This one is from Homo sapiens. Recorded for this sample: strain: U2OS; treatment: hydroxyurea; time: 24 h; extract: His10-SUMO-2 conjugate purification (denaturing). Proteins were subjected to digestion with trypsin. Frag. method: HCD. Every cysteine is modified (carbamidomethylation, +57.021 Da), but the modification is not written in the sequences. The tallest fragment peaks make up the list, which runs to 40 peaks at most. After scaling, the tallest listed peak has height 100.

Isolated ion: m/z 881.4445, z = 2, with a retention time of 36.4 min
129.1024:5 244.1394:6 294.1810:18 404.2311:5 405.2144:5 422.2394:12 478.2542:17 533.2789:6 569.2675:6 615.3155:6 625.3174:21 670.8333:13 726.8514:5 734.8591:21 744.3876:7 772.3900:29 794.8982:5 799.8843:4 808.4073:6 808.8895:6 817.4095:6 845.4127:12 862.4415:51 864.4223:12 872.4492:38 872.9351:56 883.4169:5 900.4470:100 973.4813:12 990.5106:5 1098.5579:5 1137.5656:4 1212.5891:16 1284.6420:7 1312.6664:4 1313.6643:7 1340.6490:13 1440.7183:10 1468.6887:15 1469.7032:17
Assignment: RSPHFFQPTNQQFK
Conf.: very strong
Runners-up: none
Modifications: none; Molecular formula: C81H116N24O21; Precursor error: -0.1 ppm; Intensity explained: 91%; Source protein: THO complex subunit 1 (THOC1, Q96FV9); Precursor neutral mass: 1760.874 Da; Order not shown by the fragments: R1-S2, P3-H4, P8-T9
Marked peaks: 129.1024 [y1-H2O], 244.1394 [b2], 294.1810 [y2], 404.2311 [y3-H2O], 405.2144 [y3-NH3], 422.2394 [y3], 478.2542 [b4], 533.2789 [y4-NH3], 569.2675 [int PTNQQ], 625.3174 [b5], 670.8333 [b11²⁺], 734.8591 [b12²⁺], 772.3900 [b6], 799.8843 [b13-NH3²⁺], 808.4073 [b13²⁺], 845.4127 [y7-NH3], 862.4415 [y7], 872.4492 [parent-H2O²⁺], 872.9351 [parent-NH3²⁺], 883.4169 [b7-NH3], 900.4470 [b7], 973.4813 [y8-NH3], 990.5106 [y8], 1098.5579 [b9], 1137.5656 [y9], 1212.5891 [b10], 1284.6420 [y10], 1340.6490 [b11], 1440.7183 [a12], 1468.6887 [b12], 1469.7032 [b12 M+1]